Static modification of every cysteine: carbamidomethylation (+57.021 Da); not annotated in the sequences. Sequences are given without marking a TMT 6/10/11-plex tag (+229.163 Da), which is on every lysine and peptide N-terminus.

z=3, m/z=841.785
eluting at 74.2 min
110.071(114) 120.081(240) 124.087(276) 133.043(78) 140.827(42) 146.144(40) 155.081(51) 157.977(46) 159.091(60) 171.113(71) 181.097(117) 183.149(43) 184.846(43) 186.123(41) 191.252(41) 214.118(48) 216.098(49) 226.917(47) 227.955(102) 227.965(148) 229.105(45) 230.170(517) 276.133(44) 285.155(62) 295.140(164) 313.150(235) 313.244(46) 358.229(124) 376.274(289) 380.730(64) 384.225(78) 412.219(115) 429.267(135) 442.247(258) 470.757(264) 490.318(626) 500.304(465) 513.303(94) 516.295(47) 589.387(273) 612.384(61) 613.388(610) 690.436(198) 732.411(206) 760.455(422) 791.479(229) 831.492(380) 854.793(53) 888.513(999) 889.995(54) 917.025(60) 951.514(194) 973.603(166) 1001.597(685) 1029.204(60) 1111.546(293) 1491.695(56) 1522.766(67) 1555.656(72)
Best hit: QAAIFAGLPTNVCCTTVNK
Probability correct: 99%
Lower-ranked matches: -
Share of listed intensity explained: 74% | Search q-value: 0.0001 | Protein match: Acetyl-CoA acetyltransferase 1, isoform A (Acat1, Q9W3N9) | Protein's organism: Drosophila melanogaster | Neutral mass: 2522.333 Da | Order not shown by the fragments: P9-V12
What each peak is:
120.081,imm F
133.043,imm C(cam)
171.113,int GL
186.123,int NV-CO
214.118,int NV
216.098,int TN
230.170,intact tag
276.133,int FAG
295.140,int PTN-H2O
313.150,int PTN
358.229,b1
376.274,y1
412.219,int PTNV
429.267,b2
490.318,y2
500.304,b3
589.387,y3
613.388,b4
690.436,y4
760.455,b5
791.479,y5
831.492,b6
888.513,b7
951.514,y6
973.603,a8
1001.597,b8
1111.546,y7
1522.766,y11

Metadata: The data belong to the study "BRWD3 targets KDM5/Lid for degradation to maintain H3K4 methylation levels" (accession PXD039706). The origin of the sample is Drosophila melanogaster. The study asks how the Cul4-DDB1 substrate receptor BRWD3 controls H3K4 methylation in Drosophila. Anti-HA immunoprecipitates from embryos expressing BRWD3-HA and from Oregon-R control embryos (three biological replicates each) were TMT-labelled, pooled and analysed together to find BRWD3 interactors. The sample: material: embryos; time: 18-24 h after egg laying; extract: anti-HA immunoprecipitation; mixed conditions: BRWD3-HA IP and Oregon-R control IP, 3 replicates each. For digestion, trypsin was used. Fragmentation: HCD; instrument: Orbitrap Fusion.